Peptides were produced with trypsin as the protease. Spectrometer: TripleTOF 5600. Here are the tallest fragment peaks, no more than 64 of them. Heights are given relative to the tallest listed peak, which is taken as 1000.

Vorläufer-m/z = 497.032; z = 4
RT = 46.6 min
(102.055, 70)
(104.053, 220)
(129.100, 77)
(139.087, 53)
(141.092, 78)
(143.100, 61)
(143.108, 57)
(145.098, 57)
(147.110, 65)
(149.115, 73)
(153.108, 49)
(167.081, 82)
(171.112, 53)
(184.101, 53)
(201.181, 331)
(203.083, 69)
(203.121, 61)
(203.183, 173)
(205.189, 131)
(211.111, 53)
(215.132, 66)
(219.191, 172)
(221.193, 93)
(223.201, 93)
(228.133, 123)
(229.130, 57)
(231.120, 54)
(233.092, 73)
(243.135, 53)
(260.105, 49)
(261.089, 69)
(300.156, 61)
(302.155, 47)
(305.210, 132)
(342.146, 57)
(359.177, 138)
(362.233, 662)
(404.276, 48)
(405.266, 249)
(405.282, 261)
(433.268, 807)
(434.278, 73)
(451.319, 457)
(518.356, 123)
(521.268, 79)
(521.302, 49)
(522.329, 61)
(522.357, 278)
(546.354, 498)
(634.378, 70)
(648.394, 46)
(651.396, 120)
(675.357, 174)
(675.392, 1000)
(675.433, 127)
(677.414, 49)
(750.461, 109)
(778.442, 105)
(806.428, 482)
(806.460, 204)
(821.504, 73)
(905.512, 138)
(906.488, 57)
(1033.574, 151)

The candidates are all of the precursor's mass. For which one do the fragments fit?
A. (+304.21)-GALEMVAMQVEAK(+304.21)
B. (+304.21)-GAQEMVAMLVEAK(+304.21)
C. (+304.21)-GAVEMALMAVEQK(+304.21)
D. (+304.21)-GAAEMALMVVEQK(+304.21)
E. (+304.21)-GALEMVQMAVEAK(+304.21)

Pick E, (+304.21)-GALEMVQMAVEAK(+304.21).

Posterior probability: 99%
Assigned peaks: 451.32 = y1, 522.36 = y2, 651.40 = y3, 750.46 = y4, 821.50 = y5, 362.23 = b1, 433.27 = b2, 546.35 = b3, 675.39 = b4, 806.43 = b5, 905.51 = b6, 1033.57 = b7, 634.38 = y3-NH3, 405.28 = a2, 518.36 = a3, 778.44 = a5, 171.11 = int(AV), 203.08 = int(MA), 228.13 = int(VQ), 243.14 = int(LE), 260.11 = int(QM), 261.09 = int(EM), 300.16 = int(AVE), 302.16 = int(MAV), 359.18 = int(MVQ), 102.06 = imm(E), 104.05 = imm(M), 305.21 = intact tag